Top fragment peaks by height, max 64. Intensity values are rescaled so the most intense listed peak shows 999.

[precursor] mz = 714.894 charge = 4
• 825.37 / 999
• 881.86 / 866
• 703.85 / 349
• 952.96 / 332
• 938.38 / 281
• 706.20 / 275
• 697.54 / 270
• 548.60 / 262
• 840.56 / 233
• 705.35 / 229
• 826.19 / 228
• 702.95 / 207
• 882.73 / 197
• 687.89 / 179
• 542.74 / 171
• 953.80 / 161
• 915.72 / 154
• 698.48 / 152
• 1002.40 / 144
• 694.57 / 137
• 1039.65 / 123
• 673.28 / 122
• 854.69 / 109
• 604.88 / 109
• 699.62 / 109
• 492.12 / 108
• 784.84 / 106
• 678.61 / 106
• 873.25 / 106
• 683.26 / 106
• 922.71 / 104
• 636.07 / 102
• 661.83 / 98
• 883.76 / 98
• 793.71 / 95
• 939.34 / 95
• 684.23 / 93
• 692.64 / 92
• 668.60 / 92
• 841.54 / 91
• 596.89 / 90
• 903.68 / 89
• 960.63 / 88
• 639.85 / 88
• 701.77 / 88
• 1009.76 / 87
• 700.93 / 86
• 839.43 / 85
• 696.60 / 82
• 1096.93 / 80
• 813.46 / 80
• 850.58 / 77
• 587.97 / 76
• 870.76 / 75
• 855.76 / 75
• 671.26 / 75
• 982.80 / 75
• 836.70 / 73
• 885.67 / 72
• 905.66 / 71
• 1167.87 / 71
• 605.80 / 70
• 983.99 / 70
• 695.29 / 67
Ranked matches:
* KLTQAQLAQLINEKPQVIQEYESGK, near certain
Modifications: none; Formula: C126H210N34O41; Intensity explained: 43%; Neutral mass: 2855.547 Da; Residues the ladder does not order: K1-A8, N12-E13, K14-P15, Q16-V17, Q19-Y21, E22-K25
Assigned peaks:
  492.12 b9++
  548.60 b10++
  703.85 y12++
  813.46 b21+++
  825.37 y14++
  836.70 b8-H2O
  839.43 b15++
  840.56 y7
  841.54 y7 isotope
  854.69 b8
  855.76 b8 isotope
  881.86 y15++
  938.38 y16++
  952.96 b17++
  982.80 b9
  1002.40 y17++

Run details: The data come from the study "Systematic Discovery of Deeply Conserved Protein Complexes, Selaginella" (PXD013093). Taxon: Selaginella moellendorffii. Sample conditions: run type: fraction series; material: green tissue; extract: native protein extract, size exclusion chromatography; fraction: SEC fraction 30. The digestion used trypsin. What were the spectra measured on? Orbitrap Fusion Lumos. Fragment tolerance: 0.5 m/z.